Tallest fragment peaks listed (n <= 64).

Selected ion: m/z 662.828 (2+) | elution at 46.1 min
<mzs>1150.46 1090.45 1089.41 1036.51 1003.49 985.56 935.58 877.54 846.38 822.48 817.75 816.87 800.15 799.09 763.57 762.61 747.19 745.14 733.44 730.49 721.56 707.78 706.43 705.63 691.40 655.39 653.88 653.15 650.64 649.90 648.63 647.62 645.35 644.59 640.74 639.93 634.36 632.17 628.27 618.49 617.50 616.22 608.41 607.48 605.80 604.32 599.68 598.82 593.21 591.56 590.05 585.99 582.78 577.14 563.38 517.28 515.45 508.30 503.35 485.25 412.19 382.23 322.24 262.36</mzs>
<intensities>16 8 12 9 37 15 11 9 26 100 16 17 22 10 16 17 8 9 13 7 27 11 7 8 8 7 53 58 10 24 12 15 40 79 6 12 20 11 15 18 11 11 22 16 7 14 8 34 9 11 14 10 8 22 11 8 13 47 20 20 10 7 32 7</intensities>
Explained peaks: y6 at 822.48, parent-H2O++ at 653.88, y3 at 508.30, b9 at 1003.49, y9++ at 598.82, y2 at 322.24, y5 at 721.56, y10++ at 634.36, b5 at 503.35, b5-H2O at 485.25, y4 at 607.48, b10 at 1150.46, b9-H2O at 985.56, b6 at 604.32, y7 at 935.58, y8 at 1036.51
Ranking:
- GAC(cam)TLTNVWFR (near certain, 99%)
Modified residues: carbamidomethylation on C3; Calculated mass: 1323.6394 Da; Share of listed intensity explained: 39%; Backbone bonds with an ion: 10 of 10; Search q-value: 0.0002

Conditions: The biological source of the sample is Verticillium longisporum. Recorded for this sample: strain: Vl43; material: culture supernatant (exoproteome); medium: simulated xylem medium; time: 4 days in test medium after 4 days pre-culture. Protein cleavage by trypsin. Peptides were fragmented with CID and the spectra were recorded on LTQ Orbitrap Velos. Fragment tolerance: 0.5 m/z.